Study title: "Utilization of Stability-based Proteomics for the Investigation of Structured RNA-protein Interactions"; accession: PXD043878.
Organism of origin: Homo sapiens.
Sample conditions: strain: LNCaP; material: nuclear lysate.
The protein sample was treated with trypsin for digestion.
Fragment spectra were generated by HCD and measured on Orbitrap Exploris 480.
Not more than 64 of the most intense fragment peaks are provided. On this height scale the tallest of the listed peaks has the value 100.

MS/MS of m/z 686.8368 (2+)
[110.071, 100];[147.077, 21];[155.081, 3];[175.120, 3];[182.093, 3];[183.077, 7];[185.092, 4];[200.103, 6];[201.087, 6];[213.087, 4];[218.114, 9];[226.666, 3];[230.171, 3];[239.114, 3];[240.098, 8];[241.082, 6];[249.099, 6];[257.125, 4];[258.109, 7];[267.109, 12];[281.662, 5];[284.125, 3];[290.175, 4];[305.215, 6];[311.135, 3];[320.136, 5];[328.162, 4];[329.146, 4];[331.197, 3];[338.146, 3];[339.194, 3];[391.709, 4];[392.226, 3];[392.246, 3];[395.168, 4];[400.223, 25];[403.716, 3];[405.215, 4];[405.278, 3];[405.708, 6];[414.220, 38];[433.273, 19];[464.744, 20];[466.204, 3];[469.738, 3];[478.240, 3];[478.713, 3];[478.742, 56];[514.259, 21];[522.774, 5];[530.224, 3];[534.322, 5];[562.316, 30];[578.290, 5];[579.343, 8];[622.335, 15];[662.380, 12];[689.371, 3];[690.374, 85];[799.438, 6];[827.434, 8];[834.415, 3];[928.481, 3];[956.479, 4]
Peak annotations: 110.071 = Imm-H | 147.077 = y1 | 200.103 = y2-18 | 201.087 = y2-17 | 218.114 = y2 | 239.114 = int HE-28 | 240.098 = int EQ-18 | 249.099 = int HE-18 | 258.109 = int EQ | 267.109 = int HE | 305.215 = cleaved tag | 320.136 = int HEA-18 | 328.162 = y3-18 | 329.146 = y3-17 | 338.146 = int HEA | 395.168 = int EQH | 405.215 = b4-18^2 | 405.278 = a1 | 405.708 = b4-17^2 | 414.220 = b4^2 | 433.273 = b1 | 466.204 = int QHEA | 469.738 = b5-18^2 | 478.742 = b5^2 | 514.259 = b6^2 | 534.322 = a2 | 562.316 = b2 | 578.290 = b7^2 | 662.380 = a3 | 690.374 = b3 | 799.438 = a4 | 827.434 = b4 | 928.481 = a5 | 956.479 = b5
Sequence: [+304.2071]-QEQHEAQAQ
Certainty: firm, 99%
Elemental formula: C50[13C]7H90N16[15N]2O21; Calculated mass: 1371.6703 Da; Precursor error: -8.2 ppm; Explained intensity: 76%; Bonds covered: 8 of 8; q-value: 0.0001; Protein match: Nuclear mitotic apparatus protein 1 (NUMA1, Q14980); Organism: Homo sapiens; Measured neutral mass: 1371.659 Da; Peptide ends: one end was not made by the enzyme; Order not shown by the fragments: none